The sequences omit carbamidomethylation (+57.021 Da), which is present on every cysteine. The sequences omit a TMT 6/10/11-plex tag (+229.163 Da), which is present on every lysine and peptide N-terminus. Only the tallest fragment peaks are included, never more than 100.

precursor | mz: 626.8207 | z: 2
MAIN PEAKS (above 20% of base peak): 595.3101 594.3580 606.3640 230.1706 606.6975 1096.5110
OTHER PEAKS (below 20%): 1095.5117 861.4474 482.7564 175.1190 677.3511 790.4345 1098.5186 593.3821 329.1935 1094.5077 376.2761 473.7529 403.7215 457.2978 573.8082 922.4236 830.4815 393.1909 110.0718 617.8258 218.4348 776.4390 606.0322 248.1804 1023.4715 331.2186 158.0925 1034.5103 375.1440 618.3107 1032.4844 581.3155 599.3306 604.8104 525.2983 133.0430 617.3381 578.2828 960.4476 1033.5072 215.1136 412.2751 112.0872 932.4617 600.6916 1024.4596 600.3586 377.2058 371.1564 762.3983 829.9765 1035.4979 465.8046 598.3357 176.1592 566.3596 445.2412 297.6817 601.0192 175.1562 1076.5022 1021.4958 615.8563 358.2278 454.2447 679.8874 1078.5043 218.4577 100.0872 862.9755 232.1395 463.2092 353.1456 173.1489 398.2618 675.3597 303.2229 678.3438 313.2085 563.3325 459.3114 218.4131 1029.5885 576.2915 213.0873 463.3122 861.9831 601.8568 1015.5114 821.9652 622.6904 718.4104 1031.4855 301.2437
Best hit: TCSVIACGR (confidence 90%)
PTMs: only the fixed ones
Chemical formula: C47[13C]4H90N15[15N]O16S2
Monoisotopic mass: 1251.6267 Da
Mass error: +0.1 ppm
Matched intensity: 19%
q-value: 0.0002
Taxon: Rattus norvegicus
Residues the ladder does not order: A6-C7
Fragment matches:
  175.1190 y1
  232.1395 y2
  463.2092 y4
  576.2915 y5
  675.3597 y6
  762.3983 y7
  922.4236 y8
  331.2186 b1
  578.2828 b3
  677.3511 b4
  790.4345 b5
  1021.4958 b7
  158.0925 y1-NH3
  215.1136 y2-NH3
  375.1440 y3-NH3
  303.2229 a1
  618.3107 parent-NH3²⁺
  112.0872 immonium R-NH3
  133.0430 immonium C(cam)
  230.1706 whole tag

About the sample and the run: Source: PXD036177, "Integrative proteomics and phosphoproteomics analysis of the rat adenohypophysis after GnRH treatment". In terms of species, the sample is from Rattus norvegicus. Sample details: material: adenohypophysis; multiplexed conditions: negative control and GnRH (gonadorelin) treated. Cleavage enzyme: trypsin. The mass spectrometer used was Q Exactive HF, with HCD as the fragmentation method.